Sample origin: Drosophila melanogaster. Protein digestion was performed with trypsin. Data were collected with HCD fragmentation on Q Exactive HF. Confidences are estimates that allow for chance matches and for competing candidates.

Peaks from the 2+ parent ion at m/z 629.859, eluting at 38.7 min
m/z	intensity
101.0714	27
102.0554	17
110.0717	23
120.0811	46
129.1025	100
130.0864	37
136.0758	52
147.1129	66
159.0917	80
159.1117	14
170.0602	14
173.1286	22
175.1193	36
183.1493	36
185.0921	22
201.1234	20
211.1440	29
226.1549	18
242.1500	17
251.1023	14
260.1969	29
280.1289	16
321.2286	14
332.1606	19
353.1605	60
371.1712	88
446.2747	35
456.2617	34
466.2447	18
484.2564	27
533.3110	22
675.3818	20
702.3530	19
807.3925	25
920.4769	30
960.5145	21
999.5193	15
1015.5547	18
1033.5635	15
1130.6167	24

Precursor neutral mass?
(m/z − 1.00728) × 2 = 1257.703 Da.

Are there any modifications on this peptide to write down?
No modifications to list.

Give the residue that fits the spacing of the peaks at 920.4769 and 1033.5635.
The gap equals 113.0866 and corresponds to leucine or isoleucine (L/I), which has a residue mass of 113.0841.

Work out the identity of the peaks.
147.1129: y1
260.1969: y2
807.3925: y7
920.4769: y8
1033.5635: y9
1130.6167: y10
226.1549: b2
999.5193: b9
129.1025: y1-H2O
130.0864: y1-NH3
1015.5547: y9-H2O
321.2286: b3-H2O
102.0554: Imm-E

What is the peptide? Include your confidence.
  KPIITMEDAIK	0.99

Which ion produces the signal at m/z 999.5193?
m/z 999.5193 is labelled b9, which refers to the first 9 residues (KPIITMEDA), charge 1+.

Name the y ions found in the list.
y1, y2, y7, y8, y9 and y10.

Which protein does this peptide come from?
Protein nanos (nanos, P25724), residues 373 to 383.